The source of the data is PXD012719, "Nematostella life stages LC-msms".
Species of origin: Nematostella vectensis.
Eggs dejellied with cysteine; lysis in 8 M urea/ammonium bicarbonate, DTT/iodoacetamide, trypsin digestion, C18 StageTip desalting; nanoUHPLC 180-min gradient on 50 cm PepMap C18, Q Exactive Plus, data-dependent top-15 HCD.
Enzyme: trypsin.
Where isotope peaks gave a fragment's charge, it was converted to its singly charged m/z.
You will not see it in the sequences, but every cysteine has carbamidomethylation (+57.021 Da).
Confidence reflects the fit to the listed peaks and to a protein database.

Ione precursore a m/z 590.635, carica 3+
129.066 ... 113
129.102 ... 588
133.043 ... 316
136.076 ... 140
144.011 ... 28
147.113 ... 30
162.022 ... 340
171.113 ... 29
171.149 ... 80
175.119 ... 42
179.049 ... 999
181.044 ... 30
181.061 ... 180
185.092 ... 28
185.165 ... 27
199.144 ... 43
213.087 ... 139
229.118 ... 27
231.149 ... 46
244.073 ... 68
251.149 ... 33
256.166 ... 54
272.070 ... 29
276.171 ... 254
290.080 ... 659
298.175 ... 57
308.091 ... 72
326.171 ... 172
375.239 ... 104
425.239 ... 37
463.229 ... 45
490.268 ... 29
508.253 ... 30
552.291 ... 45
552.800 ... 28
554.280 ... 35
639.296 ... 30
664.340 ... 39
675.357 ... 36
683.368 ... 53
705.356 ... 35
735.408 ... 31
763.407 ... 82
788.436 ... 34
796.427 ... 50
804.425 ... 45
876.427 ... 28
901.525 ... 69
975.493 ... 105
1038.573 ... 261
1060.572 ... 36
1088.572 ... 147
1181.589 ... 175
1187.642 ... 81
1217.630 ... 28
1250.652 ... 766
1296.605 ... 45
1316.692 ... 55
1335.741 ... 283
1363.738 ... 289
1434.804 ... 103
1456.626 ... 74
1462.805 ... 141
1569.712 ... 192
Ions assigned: y1 +C at 179.049, y2 +E at 308.091, b2 +FK at 276.171, b3 +V at 375.239, b4 +D at 490.268, b7 +NAI at 788.436, b9 +LH at 1038.573, b11 +PD at 1250.652, b12 +I at 1363.738, b13 +V at 1462.805, b14++ +E at 796.427, y2-H2O at 290.080, a12 at 1335.741, a13 at 1434.804, PD-CO internal at 185.092, PD internal at 213.087, DI internal at 229.118, LH internal at 251.149, PDI internal at 326.171, PDIV internal at 425.239, LHPD internal at 463.229, PDIVE internal at 554.280, imm C(cam) at 133.043
Sequence: FKVDNAILHPDIVEC
Confidence: 0.98
Calculated monoisotopic mass: 1768.8818 Da | Intensity explained: 59% | Bonds covered: 9 of 14 | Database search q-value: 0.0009 | Neutral mass: 1768.883 Da | Termini: one end was not made by the enzyme | Order not fixed by the main ion series: F1-K2, N5-I7, L8-H9, P10-D11